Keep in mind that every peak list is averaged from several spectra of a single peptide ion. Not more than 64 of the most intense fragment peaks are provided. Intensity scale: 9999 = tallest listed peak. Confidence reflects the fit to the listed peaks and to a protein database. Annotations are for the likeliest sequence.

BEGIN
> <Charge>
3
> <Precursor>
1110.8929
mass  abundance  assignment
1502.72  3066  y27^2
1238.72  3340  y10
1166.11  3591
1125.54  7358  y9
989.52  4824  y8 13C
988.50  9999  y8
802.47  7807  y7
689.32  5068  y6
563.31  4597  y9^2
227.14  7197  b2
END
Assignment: LLTSPVLYN(deam)GNLVVGDSEGYLHWINVEDGR
Confidence: tentative
Other contenders: LLTSPVLYNGN(deam)LVVGDSEGYLHWINVEDGR [speculative]
The fragments leave the site open.

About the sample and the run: Biological source: Escherichia coli. Fragmentation: HCD. Expect fragment mass errors of up to 0.5 m/z.